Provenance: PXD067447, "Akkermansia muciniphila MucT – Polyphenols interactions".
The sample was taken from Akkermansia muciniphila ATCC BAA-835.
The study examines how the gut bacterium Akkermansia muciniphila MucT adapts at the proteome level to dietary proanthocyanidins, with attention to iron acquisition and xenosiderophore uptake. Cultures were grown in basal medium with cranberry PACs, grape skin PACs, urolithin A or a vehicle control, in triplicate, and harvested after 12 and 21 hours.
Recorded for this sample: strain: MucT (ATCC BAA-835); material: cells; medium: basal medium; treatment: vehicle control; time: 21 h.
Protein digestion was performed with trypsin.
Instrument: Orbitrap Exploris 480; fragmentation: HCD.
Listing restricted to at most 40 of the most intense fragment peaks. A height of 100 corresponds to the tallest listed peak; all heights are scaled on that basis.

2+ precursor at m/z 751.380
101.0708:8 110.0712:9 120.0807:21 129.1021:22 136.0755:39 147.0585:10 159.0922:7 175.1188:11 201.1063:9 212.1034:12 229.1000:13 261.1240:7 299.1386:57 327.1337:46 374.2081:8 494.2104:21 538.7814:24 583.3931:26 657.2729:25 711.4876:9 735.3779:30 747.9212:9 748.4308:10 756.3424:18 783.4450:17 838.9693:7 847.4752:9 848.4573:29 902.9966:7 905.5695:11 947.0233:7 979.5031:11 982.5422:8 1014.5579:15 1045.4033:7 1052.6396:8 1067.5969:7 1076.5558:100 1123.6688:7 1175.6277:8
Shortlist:
- YYVPMIGEFNIR, probability 99%
Modifications: none; Chemical formula: C71H104N16O18S; Monoisotopic mass: 1500.7435 Da; Bonds covered: 6 of 11; Neutral mass: 1500.745 Da; Order taken from the database: G7-I11
Fragment annotation: imm(F) = 120.0807, imm(Y) = 136.0755, y1 = 175.1188, int(PM-CO) = 201.1063, int(PM) = 229.1000, a2 = 299.1386, b2 = 327.1337, y9(2+) = 538.7814, y6 = 735.3779, y7 = 848.4573, y8 = 979.5031, y9 = 1076.5558, y10 = 1175.6277